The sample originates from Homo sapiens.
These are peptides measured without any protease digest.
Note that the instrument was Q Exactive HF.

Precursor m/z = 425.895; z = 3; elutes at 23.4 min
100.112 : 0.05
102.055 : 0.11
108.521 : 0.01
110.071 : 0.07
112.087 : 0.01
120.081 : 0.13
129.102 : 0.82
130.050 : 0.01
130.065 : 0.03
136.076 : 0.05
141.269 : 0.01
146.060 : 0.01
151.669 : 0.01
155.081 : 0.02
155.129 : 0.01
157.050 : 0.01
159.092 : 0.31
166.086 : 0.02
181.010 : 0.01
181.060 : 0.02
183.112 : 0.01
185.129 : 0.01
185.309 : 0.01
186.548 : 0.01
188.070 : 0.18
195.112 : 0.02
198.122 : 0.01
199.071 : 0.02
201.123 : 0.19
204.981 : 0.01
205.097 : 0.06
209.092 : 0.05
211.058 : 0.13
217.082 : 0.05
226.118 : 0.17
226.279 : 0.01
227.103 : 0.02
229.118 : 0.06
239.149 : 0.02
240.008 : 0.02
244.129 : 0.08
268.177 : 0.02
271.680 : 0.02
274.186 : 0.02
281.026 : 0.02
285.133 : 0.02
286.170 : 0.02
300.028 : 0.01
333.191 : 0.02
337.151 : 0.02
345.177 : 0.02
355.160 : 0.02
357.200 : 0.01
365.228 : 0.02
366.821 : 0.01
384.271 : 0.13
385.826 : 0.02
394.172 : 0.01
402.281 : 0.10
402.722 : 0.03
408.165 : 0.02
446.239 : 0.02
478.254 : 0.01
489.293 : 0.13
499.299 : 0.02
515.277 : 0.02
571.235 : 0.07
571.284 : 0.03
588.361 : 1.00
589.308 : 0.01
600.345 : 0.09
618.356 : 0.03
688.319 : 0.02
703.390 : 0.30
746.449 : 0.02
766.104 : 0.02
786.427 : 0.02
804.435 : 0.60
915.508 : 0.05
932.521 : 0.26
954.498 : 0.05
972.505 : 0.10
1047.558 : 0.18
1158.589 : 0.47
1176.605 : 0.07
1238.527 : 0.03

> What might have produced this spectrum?
VEDKTDVRKW
Certainty: 99%
Alternatives: nothing close

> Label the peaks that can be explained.
* 102.055 = imm E
* 112.087 = imm R-NH3
* 159.092 = imm W
* 199.071 = int(TD-H2O)
* 201.123 = a2
* 205.097 = y1
* 217.082 = int(TD)
* 229.118 = b2
* 244.129 = int(DK)
* 286.170 = y4-NH3++
* 333.191 = y2
* 345.177 = int(DKT)
* 384.271 = int(VRK)
* 402.722 = y6++
* 489.293 = y3
* 499.299 = int(DVRK)
* 515.277 = y8-H2O++
* 588.361 = y4
* 688.319 = b6
* 703.390 = y5
* 786.427 = y6-H2O
* 804.435 = y6
* 915.508 = y7-NH3
* 1047.558 = y8
* 1158.589 = y9-H2O
* 1176.605 = y9

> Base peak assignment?
m/z 588.361 is identified as y4, representing the last 4 residues (VRKW), charge 1+.